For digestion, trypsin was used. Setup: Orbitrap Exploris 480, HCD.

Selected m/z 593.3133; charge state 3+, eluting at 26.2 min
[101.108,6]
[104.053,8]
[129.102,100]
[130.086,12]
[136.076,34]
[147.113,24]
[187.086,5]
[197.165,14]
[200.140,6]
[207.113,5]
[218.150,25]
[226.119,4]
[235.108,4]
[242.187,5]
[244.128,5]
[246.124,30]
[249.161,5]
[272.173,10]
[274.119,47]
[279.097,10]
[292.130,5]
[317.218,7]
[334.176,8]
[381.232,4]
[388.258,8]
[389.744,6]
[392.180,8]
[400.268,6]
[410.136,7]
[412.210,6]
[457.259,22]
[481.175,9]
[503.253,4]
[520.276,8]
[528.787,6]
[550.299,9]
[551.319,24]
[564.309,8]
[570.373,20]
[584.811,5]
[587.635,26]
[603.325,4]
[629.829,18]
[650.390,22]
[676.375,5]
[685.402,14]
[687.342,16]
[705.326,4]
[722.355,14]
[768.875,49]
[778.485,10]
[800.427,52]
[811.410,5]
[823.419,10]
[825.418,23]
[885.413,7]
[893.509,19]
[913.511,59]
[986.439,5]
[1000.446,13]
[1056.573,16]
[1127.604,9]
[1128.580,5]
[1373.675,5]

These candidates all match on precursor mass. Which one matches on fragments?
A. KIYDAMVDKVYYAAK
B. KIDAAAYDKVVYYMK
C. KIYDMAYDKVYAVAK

Choice C (KIYDMAYDKVYAVAK). The number of matched b and y ions is 12 for A, 4 for B and 23 for C.

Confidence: 0.99
Marked peaks:
101.108  a1
104.053  immonium M
129.102  y1-H2O
130.086  y1-NH3
136.076  immonium Y
147.113  y1
200.140  y2-H2O
207.113  int AY-CO
218.150  y2
235.108  int AY
242.187  b2
244.128  int DK
279.097  int YD
317.218  y3
334.176  int VYA
381.232  y7-NH3^2+
388.258  y4
389.744  y7^2+
392.180  int IYD
410.136  int YDM
481.175  int YDMA
503.253  b4-NH3
520.276  b4
528.787  y9^2+
551.319  y5
564.309  y10^2+
587.635  parent-NH3^3+
629.829  y11^2+
650.390  y6
687.342  y12^2+
705.326  b6-NH3
722.355  b6
768.875  y13^2+
778.485  y7
825.418  y14^2+
885.413  b7
893.509  y8
1000.446  b8
1056.573  y9
1127.604  y10
1373.675  y12
Probably mixed in: SWIDDGLKPR (2+, m/z 593.82): y2 272.173, b2 274.119, y3 400.268, y5 570.373, y6 685.402, y7 800.427, y8 913.511